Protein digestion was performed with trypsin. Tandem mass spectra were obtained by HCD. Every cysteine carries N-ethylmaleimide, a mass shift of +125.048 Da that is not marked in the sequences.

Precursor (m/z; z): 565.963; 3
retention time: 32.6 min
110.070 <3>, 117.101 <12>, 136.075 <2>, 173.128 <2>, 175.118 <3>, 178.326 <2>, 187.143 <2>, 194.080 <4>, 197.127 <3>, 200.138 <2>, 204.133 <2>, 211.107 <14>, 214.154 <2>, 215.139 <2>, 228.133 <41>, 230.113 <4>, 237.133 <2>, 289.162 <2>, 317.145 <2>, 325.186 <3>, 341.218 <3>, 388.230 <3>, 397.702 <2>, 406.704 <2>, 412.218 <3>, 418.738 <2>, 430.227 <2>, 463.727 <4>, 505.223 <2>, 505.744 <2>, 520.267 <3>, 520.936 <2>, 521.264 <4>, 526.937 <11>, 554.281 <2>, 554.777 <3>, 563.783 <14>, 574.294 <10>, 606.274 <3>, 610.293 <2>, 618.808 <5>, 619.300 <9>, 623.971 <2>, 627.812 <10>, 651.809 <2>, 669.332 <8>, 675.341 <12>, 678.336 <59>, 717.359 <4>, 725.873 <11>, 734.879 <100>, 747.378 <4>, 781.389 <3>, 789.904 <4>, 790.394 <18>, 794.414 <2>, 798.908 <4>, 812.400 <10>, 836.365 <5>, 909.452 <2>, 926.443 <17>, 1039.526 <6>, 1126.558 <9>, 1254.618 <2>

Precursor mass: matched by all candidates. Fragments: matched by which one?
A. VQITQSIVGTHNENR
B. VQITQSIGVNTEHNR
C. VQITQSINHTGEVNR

C (VQITQSINHTGEVNR).

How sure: high, 99%
Peak annotations:
110.070 Imm-H
175.118 y1
187.143 int IT-CO
197.127 int IT-H2O
200.138 a2
211.107 b2-NH3
215.139 int IT
228.133 b2
230.113 int TQ
289.162 y2
317.145 int TQS
341.218 b3
388.230 y3
397.702 y7-H2O^2
406.704 y7^2
430.227 int ITQS
463.727 y8^2
520.267 y9^2
554.777 y10-H2O^2
563.783 y10^2
574.294 y5
618.808 y11-H2O^2
619.300 y11-NH3^2
627.812 y11^2
669.332 y12-H2O^2
675.341 y6
678.336 y12^2
725.873 y13-H2O^2
734.879 y13^2
789.904 y14-H2O^2
790.394 y14-NH3^2
798.908 y14^2
812.400 y7
926.443 y8
1039.526 y9
1126.558 y10
1254.618 y11